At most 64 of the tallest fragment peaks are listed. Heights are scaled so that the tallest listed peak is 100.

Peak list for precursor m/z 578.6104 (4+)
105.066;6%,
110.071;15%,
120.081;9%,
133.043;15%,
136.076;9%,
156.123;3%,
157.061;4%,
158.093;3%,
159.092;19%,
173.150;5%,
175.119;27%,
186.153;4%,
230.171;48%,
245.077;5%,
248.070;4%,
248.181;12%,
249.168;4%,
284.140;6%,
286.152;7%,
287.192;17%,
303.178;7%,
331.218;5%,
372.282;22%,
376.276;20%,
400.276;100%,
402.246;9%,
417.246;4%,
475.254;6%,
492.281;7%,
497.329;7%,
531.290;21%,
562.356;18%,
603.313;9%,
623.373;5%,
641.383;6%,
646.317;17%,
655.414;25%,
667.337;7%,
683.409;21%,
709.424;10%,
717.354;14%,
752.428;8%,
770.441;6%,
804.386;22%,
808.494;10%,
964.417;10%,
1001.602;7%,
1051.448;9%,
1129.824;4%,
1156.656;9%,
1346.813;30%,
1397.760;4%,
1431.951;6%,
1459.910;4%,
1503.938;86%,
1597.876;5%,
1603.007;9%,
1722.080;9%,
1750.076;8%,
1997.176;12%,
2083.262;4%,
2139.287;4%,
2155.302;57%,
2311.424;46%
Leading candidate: [+229.1629]-TIK[+229.1629]K[+229.1629]ETDVFWK[+229.1629], 99%
Mods: a TMT 6/10/11-plex tag on the N-terminus, a TMT 6/10/11-plex tag on K3, a TMT 6/10/11-plex tag on K4 and a TMT 6/10/11-plex tag on K11
Backbone bonds with an ion: 5 of 10
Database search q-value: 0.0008
From protein: Replication factor C subunit 1 (RFC1, P35251)
Position in protein: 541-551
Organism: Homo sapiens
Neutral mass: 2310.412 Da
Assignments: 120.081 = F immonium, 159.092 = W immonium, 230.171 = cleaved tag, 331.218 = b1, 376.276 = y1, 562.356 = y2, 709.424 = y3, 808.494 = y4, 1503.938 = b7, 1603.007 = b8, 1722.080 = a9, 1750.076 = b9, 2311.424 = prec

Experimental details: The material is from Homo sapiens. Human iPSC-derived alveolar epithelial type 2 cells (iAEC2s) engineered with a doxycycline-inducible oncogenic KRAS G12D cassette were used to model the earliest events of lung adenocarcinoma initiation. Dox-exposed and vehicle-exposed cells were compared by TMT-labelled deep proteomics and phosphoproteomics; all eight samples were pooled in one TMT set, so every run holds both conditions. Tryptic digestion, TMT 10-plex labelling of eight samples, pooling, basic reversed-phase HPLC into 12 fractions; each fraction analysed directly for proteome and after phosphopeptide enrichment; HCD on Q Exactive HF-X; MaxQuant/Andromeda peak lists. Sample details: strain: iPSC line with NKX2-1 GFP and SFTPC tdTomato reporters; material: iPSC-derived alveolar epithelial type 2 cells; genotype: doxycycline-inducible KRAS G12D in AAVS1; extract: whole proteome; tmt mix: doxycycline vs vehicle. Peptides were produced with trypsin as the protease. Instrument: Q Exactive HF-X. Processing: isotope clusters collapsed and converted to charge 1; other peaks left as measured.